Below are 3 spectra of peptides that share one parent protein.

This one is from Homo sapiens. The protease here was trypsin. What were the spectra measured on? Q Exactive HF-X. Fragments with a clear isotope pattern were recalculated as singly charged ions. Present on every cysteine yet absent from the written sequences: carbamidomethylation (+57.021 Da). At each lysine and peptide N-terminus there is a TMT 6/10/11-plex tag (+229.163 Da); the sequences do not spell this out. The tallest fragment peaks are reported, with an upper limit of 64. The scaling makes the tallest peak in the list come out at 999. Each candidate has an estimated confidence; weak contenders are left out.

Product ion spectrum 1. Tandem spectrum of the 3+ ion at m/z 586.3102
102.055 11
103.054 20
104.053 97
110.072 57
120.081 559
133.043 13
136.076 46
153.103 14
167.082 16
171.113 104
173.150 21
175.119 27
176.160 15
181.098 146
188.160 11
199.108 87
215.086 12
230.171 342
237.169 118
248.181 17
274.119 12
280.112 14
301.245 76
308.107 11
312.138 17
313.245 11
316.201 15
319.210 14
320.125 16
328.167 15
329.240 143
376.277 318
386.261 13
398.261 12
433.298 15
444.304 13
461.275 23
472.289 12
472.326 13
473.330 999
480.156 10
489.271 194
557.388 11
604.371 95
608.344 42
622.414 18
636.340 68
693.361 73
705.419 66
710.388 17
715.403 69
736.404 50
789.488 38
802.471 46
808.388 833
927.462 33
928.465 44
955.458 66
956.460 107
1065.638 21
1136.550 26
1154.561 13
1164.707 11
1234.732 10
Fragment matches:
376.28,y1 +K
473.33,y2 +P
237.17,y2²⁺
604.37,y3 +M
705.42,y4 +T
802.47,y5 +P
329.24,b1 +V
489.27,b2 +C
636.34,b3 +F
693.36,b4 +G
808.39,b5 +D
955.46,b6 +F
301.25,a1
461.28,a2
608.34,a3
927.46,a6
171.11,int(PT-CO)
181.10,int(PT-H2O)
199.11,int(PT)
280.11,int(CF-CO)
308.11,int(CF)
320.13,int(FGD)
480.16,int(CFGD)
104.05,imm M
120.08,imm F
133.04,imm C(cam)
230.17,cleaved tag
Shortlist:
* VCFGDFPTMPK	99%

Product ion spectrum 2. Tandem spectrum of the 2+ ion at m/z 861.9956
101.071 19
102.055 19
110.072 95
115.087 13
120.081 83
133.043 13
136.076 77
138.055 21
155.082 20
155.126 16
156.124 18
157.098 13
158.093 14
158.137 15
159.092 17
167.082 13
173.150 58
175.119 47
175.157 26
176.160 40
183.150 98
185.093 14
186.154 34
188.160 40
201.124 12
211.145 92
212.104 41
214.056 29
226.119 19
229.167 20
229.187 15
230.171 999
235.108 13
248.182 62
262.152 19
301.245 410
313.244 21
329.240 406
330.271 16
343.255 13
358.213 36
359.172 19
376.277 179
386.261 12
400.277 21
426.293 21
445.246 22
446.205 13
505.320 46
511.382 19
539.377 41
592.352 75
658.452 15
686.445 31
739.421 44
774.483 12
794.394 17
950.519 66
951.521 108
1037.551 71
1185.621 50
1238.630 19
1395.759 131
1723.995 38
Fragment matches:
376.28,y1 +K
505.32,y2 +E
592.35,y3 +S
739.42,y4 +F
950.52,y6 +PN
1037.55,y7 +S
329.24,b1 +V
426.29,b2 +P
539.38,b3 +L
686.45,b4 +F
301.25,a1
511.38,a3
658.45,a4
358.21,int(PLF)
359.17,int(PNF)
445.25,int(PLFS)
446.21,int(FSPN)
102.06,imm E
120.08,imm F
230.17,cleaved tag
Shortlist:
* VPLFSPNFSEK	99%

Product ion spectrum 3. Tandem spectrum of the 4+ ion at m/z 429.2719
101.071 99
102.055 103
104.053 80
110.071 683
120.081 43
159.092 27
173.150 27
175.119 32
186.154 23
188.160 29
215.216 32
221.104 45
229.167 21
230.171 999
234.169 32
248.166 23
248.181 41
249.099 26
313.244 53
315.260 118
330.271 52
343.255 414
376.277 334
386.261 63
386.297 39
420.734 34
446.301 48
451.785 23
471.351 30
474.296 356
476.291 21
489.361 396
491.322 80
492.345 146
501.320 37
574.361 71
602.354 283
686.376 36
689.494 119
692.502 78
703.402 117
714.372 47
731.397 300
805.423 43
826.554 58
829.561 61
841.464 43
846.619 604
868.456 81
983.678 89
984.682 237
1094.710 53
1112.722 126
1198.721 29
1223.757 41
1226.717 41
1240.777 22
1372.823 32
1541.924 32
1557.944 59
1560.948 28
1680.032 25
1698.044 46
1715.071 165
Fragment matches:
376.28,y1 +K
489.36,y2 +L
846.62,y3 +K
983.68,y4 +H
492.35,y4²⁺
1112.72,y5 +E
1240.78,y6 +Q
343.26,b1 +L
474.30,b2 +M
602.35,b3 +Q
731.40,b4 +E
868.46,b5 +H
471.35,y2-H2O
1094.71,y5-H2O
1223.76,y6-NH3
714.37,b4-NH3
315.26,a1
446.30,a2
574.36,a3
703.40,a4
101.07,imm Q
102.06,imm E
104.05,imm M
110.07,imm H
230.17,cleaved tag
Shortlist:
* LMQEHKLK	99%

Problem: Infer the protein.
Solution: Zinc phosphodiesterase ELAC protein 2 (ELAC2, Q9BQ52).

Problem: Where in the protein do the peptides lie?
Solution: LMQEHKLK (94-101), VPLFSPNFSEK (732-742), VCFGDFPTMPK (752-762).

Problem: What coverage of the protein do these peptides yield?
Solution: The sequence coverage is 30 of 826 residues, equal to 4%.